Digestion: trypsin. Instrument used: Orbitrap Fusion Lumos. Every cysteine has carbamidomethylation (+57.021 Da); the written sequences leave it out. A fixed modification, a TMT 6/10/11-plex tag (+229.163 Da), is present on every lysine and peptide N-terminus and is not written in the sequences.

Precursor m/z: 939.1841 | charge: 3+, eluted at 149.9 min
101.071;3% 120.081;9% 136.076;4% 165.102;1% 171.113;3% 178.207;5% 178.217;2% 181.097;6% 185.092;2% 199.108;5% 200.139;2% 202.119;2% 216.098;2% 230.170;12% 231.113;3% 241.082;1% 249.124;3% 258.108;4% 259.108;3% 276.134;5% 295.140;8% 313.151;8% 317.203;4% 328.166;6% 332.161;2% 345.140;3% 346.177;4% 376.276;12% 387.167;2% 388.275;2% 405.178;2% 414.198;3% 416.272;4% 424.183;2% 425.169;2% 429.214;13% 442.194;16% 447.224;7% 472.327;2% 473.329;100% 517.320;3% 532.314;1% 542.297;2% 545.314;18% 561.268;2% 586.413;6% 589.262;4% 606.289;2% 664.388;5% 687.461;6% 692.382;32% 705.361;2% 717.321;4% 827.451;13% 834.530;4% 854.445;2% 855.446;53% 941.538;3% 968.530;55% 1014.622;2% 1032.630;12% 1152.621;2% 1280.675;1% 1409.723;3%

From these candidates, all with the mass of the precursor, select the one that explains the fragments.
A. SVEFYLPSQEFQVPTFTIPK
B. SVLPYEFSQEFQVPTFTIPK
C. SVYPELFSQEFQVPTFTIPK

Choice A, SVEFYLPSQEFQVPTFTIPK.

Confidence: almost certain, 99%
What each peak is: 101.071: imm(Q), 120.081: imm(F), 136.076: imm(Y), 171.113: PT-CO internal, 181.097: PT-H2O internal, 185.092: PS internal, 199.108: PT internal, 216.098: SQ internal, 230.170: whole tag, 231.113: TF-H2O internal, 249.124: TF internal, 258.108: QE internal, 276.134: FQ internal, 295.140: PSQ-H2O internal, 313.151: PSQ internal, 317.203: b1, 328.166: PTF-H2O internal, 345.140: SQE internal, 346.177: PTF internal, 376.276: y1, 387.167: QEF-H2O internal, 388.275: a2, 405.178: QEF internal, 416.272: b2, 442.194: PSQE internal, 447.224: PTFT internal, 473.329: y2, 517.320: a3, 545.314: b3, 586.413: y3, 589.262: PSQEF internal, 664.388: a4, 687.461: y4, 692.382: b4, 717.321: PSQEFQ internal, 827.451: a5, 834.530: y5, 855.446: b5, 968.530: b6, 1014.622: y7-H2O, 1032.630: y7, 1152.621: b8, 1280.675: b9, 1409.723: b10